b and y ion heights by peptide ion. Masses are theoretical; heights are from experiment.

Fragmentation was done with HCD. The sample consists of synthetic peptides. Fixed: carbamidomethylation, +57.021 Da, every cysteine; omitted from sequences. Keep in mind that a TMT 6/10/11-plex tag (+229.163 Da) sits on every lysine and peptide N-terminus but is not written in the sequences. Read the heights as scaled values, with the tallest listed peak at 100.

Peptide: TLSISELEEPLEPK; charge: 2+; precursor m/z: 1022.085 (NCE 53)
(860.493,6) [b6] (731.450,8) [b5] (715.455,1) [y4] (644.418,9) [b4] (531.334,50) [b3]
(473.328,32) [y2] (444.302,45) [b2] (376.276,27) [y1] (331.218,100) [b1]

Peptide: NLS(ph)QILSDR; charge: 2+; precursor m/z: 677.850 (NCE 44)
(865.438,1) [b5] (731.405,5) [y6] (603.346,6) [y5] (490.262,11) [y4] (457.297,15) [b2]
(377.178,10) [y3] (344.213,48) [b1] (290.146,7) [y2] (175.119,100) [y1]

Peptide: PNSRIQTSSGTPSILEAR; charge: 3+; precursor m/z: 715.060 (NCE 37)
(1459.775,11) [y14] (1358.723,11) [b11] (1346.691,11) [y13] (1218.632,16) [y12] (1117.585,21) [y11]
(1030.553,26) [y10] (985.031,32) [b17(2+)] (949.513,26) [b16(2+)] (943.521,26) [y9] (908.979,5) [y17(2+)]
(886.499,11) [y8] (884.991,16) [b15(2+)] (828.449,47) [b14(2+)] (808.442,5) [y15(2+)] (785.452,68) [y7]
(771.907,89) [b13(2+)] (688.399,21) [y6] (679.865,42) [b11(2+)] (629.341,21) [b10(2+)] (601.367,11) [y5]
(600.830,5) [b9(2+)] (557.314,11) [b8(2+)] (528.298,11) [b3] (488.283,11) [y4] (441.266,11) [b2]
(393.229,16) [y7(2+)] (375.199,5) [y3] (342.703,16) [b4(2+)] (246.156,100) [y2] (175.119,89) [y1]

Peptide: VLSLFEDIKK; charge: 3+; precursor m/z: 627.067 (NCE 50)
(1237.756,3) [y6] (1146.661,2) [b8] (1090.687,3) [y5] (1033.577,19) [b7] (961.645,4) [y4]
(918.550,8) [b6] (846.618,5) [y3] (789.507,9) [b5] (733.534,9) [y2] (642.439,22) [b4]
(619.381,2) [y6(2+)] (529.355,69) [b3] (481.326,3) [y4(2+)] (442.323,55) [b2] (423.812,12) [y3(2+)]
(376.276,56) [y1] (367.270,3) [y2(2+)] (329.239,100) [b1]

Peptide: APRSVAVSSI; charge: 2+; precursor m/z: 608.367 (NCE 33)
(1084.631,7) [b9] (997.599,13) [b8] (915.526,30) [y9] (910.567,21) [b7] (811.499,12) [b6]
(740.462,3) [b5] (554.361,3) [b3] (542.819,100) [b9(2+)] (499.303,58) [b8(2+)] (455.787,48) [b7(2+)]
(406.253,19) [b6(2+)] (405.234,4) [y4] (370.734,10) [b5(2+)] (306.166,24) [y3] (301.207,39) [b1]
(219.134,47) [y2] (132.102,16) [y1]

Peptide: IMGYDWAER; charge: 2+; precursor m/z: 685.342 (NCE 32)
(1195.566,17) [b8] (1066.523,15) [b7] (1027.430,36) [y8] (995.486,16) [b6] (896.390,14) [y7]
(839.368,2) [y6] (809.406,100) [b5] (694.380,8) [b4] (561.278,99) [y4] (531.316,7) [b3]
(474.295,14) [b2] (375.199,3) [y3] (343.254,35) [b1] (304.162,3) [y2] (175.119,43) [y1]

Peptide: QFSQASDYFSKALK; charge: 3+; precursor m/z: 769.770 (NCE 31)
(1303.616,4) [b9] (1156.547,4) [b8] (1151.755,4) [y6] (1004.687,9) [y5] (993.484,57) [b7]
(975.540,48) [y13(2+)] (966.517,22) [b13(2+)] (909.975,17) [b12(2+)] (902.006,22) [y12(2+)] (874.456,17) [b11(2+)]
(858.490,9) [y11(2+)] (794.461,17) [y10(2+)] (791.425,13) [b5] (758.942,13) [y9(2+)] (720.388,13) [b4]
(715.426,9) [y8(2+)] (657.913,100) [y7(2+)] (592.329,9) [b3] (576.381,9) [y6(2+)] (560.397,17) [y3]
(505.297,17) [b2] (502.847,13) [y5(2+)] (489.360,13) [y2] (459.331,9) [y4(2+)] (376.276,30) [y1]
(358.229,30) [b1]

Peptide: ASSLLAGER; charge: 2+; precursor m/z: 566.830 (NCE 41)
(832.452,20) [y8] (829.498,14) [b7] (772.477,19) [b6] (745.420,9) [y7] (701.440,50) [b5]
(658.388,6) [y6] (588.355,100) [b4] (545.304,9) [y5] (475.271,61) [b3] (432.220,13) [y4]
(388.239,14) [b2] (361.183,9) [y3] (304.162,4) [y2] (301.207,21) [b1] (175.119,88) [y1]

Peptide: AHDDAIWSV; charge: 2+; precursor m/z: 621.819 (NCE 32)
(1038.521,5) [b7] (852.441,88) [b6] (739.357,67) [b5] (668.320,26) [b4] (563.280,22) [b8(2+)]
(553.293,9) [b3] (519.764,15) [b7(2+)] (438.266,4) [b2] (426.724,19) [b6(2+)] (391.198,12) [y3]
(370.182,100) [b5(2+)] (334.664,35) [b4(2+)] (301.207,3) [b1] (205.118,22) [y2] (118.086,4) [y1]

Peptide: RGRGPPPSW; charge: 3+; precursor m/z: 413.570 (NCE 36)
(517.806,44) [b8(2+)] (486.235,22) [y4] (474.290,89) [b7(2+)] (443.293,22) [b2] (425.764,100) [b6(2+)]
(389.182,22) [y3] (377.238,33) [b5(2+)] (328.711,44) [b4(2+)] (300.201,44) [b3(2+)] (292.129,33) [y2]
(205.097,100) [y1]

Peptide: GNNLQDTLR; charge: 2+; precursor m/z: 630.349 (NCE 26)
(1085.579,20) [b8] (973.506,8) [y8] (972.495,15) [b7] (871.447,100) [b6] (859.463,3) [y7]
(756.420,12) [b5] (745.420,4) [y6] (632.336,4) [y5] (628.362,10) [b4] (515.278,7) [b3]
(504.278,3) [y4] (487.257,7) [y8(2+)] (401.235,4) [b2] (389.251,100) [y3] (288.203,5) [y2]
(287.192,4) [b1] (175.119,32) [y1]

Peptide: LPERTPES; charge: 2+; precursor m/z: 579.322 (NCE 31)
(815.389,100) [y7] (725.451,2) [b4] (589.294,7) [y5] (569.350,11) [b3] (526.801,29) [b7(2+)]
(433.193,4) [y4] (413.753,11) [b5(2+)] (363.229,13) [b4(2+)] (343.254,50) [b1] (332.145,16) [y3]